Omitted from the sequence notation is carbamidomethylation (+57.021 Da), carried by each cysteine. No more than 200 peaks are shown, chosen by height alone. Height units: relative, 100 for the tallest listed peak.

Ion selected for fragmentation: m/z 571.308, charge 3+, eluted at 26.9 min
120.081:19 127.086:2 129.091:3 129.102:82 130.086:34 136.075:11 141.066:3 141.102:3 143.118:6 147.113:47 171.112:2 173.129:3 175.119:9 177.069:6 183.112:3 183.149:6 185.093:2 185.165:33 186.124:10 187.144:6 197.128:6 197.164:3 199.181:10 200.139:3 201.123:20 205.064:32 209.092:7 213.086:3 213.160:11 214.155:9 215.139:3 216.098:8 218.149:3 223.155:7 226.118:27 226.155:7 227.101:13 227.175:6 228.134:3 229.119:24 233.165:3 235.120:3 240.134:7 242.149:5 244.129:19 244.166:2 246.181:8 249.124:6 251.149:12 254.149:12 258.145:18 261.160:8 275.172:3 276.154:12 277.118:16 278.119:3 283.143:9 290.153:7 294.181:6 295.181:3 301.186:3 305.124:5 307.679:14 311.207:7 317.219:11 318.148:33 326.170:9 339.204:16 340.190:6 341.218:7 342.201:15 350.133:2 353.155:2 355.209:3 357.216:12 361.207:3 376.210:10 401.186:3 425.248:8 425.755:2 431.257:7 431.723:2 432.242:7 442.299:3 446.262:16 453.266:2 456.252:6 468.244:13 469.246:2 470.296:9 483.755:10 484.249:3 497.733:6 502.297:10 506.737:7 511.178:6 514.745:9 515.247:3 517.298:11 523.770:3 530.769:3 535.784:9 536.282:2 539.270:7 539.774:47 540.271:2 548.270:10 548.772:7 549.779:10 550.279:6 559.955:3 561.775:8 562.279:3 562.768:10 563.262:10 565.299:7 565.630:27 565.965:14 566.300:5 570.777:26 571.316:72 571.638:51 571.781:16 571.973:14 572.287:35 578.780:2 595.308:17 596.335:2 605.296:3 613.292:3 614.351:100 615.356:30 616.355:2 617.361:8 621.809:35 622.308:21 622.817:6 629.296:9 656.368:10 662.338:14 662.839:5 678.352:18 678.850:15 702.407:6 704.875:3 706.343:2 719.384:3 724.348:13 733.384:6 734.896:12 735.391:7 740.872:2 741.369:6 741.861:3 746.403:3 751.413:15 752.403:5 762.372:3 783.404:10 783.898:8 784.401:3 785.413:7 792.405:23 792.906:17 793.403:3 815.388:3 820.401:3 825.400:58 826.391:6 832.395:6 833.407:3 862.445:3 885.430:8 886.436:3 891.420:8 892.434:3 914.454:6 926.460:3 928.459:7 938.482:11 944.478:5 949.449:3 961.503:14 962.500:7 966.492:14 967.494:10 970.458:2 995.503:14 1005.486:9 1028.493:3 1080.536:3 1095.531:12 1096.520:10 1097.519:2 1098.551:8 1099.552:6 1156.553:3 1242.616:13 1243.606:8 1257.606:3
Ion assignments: 147.113 -> y1 | 276.154 -> y2 | 446.262 -> y4 | 517.298 -> y5 | 614.351 -> y6 | 307.679 -> y6(2+) | 751.413 -> y7 | 376.210 -> y7(2+) | 966.492 -> y9 | 483.755 -> y9(2+) | 1095.531 -> y10 | 548.270 -> y10(2+) | 1242.616 -> y11 | 621.809 -> y11(2+) | 678.352 -> y12(2+) | 734.896 -> y13(2+) | 792.405 -> y14(2+) | 244.129 -> b2 | 357.216 -> b3 | 470.296 -> b4 | 617.361 -> b5 | 746.403 -> b6 | 961.503 -> b8 | 1098.551 -> b9 | 549.779 -> b9(2+) | 662.338 -> b12(2+) | 783.404 -> b14(2+) | 129.102 -> y1-18 | 130.086 -> y1-17 | 258.145 -> y2-18 | 596.335 -> y6-18 | 862.445 -> y8-17 | 431.723 -> y8-17(2+) | 539.270 -> y10-18(2+) | 613.292 -> y11-17(2+) | 226.118 -> b2-18 | 227.101 -> b2-17 | 339.204 -> b3-18 | 340.190 -> b3-17 | 453.266 -> b4-17 | 944.478 -> b8-17 | 1080.536 -> b9-18 | 442.299 -> a4 | 565.299 -> parent-18(3+) | 565.630 -> parent-17(3+) | 143.118 -> int. GL-28 | 171.112 -> int. GL | 199.181 -> int. LL-28 | 201.123 -> int. DL-28 | 216.098 -> int. SQ | 227.175 -> int. LL | 229.119 -> int. DL | 233.165 -> int. LF-28 | 235.120 -> int. HP | 242.149 -> int. AGL | 249.124 -> int. FE-28 | 261.160 -> int. LF | 277.118 -> int. FE | 342.201 -> int. DLL | 353.155 -> int. SQH | 468.244 -> int. PAGLE | 120.081 -> immonium F | 278.119 -> int. FE 13C | 469.246 -> int. PAGLE 13C | 548.772 -> y10(2+) 13C | 550.279 -> b9(2+) 13C | 565.965 -> parent-17(3+) 13C | 566.300 -> parent-17(3+) 13C2 | 615.356 -> y6 13C | 616.355 -> y6 13C2 | 622.308 -> y11(2+) 13C | 662.839 -> b12(2+) 13C | 678.850 -> y12(2+) 13C | 735.391 -> y13(2+) 13C | 792.906 -> y14(2+) 13C | 793.403 -> y14(2+) 13C2 | 962.500 -> b8 13C | 967.494 -> y9 13C | 1099.552 -> b9 13C
ID: KDLLFESQHPAGLEK
Match confidence: secure, 99%
Explained intensity: 51%
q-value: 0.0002
From protein: Titin (PSYICH_LOCUS13344, A0A9P0D1M7)
Residues: 1366-1380
Neutral mass: 1710.902 Da
Order not fixed by the main ion series: S7-Q8

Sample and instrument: Sampled organism(s): Psylliodes chrysocephalus. The sample: material: whole body, adult females (pool of 4). Proteins were proteolysed with trypsin. Instrument: Q Exactive; fragmentation: HCD.